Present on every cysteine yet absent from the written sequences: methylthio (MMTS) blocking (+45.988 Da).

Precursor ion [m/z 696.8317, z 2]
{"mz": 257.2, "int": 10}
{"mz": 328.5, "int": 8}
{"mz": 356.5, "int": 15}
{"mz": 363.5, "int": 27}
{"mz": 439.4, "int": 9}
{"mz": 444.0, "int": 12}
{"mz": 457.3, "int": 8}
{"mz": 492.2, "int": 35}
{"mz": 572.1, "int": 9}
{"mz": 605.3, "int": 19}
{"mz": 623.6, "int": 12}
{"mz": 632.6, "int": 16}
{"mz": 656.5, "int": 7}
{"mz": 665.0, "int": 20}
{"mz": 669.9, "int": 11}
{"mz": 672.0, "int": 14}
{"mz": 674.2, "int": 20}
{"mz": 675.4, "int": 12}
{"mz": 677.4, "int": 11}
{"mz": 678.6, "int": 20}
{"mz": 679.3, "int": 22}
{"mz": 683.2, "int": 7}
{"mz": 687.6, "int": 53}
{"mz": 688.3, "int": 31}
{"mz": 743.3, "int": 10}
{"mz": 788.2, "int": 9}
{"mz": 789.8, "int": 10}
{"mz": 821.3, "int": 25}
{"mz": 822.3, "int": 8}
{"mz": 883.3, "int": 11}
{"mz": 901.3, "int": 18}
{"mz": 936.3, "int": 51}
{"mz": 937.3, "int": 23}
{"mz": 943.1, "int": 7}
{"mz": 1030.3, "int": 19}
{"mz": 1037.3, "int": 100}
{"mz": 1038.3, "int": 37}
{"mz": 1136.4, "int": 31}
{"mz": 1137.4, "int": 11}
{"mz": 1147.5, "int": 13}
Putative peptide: AGQVTDESLESTR (prob. 0.99)
PTMs: none | Theoretical neutral mass: 1391.6529 Da | Error: -2.9 ppm | Cleavages seen: 8 of 12 | Protein match: Synaptosomal-associated protein (BEMITA_LOCUS7052, A0A9P0AA49) | Species: Bemisia tabaci | Residues the ladder does not order: A1-G2, E7-S8, S11-R13
Interpreted peaks:
b3	257.2
b5	457.3
y4	492.2
b6	572.1
y5	605.3
y11^2+	632.6
y6-H2O	674.2
b7-H2O	683.2
precursor-H2O^2+	687.6
b8	788.2
y7	821.3
y7 isotope	822.3
b9-H2O	883.3
b9	901.3
y8	936.3
y8 isotope	937.3
b10	1030.3
y9	1037.3
y9 isotope	1038.3
y10	1136.4
y10 isotope	1137.4

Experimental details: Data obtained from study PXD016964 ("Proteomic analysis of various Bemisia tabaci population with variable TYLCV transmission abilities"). The sample comes from Bemisia tabaci. Whole-body proteomes of nine laboratory-reared whitefly populations from two cryptic species (MEAM1 and MED) differing in their ability to transmit Tomato yellow leaf curl virus were compared. The aim was to find insect and bacterial symbiont proteins associated with efficient virus transmission, with three biological and three technical replicates per population. Sample conditions: material: whole adult insects; medium: cotton seedlings. Protease used: trypsin. What were the spectra measured on? LTQ Orbitrap Velos. Fragment masses are of low resolution, good to about 0.5 m/z.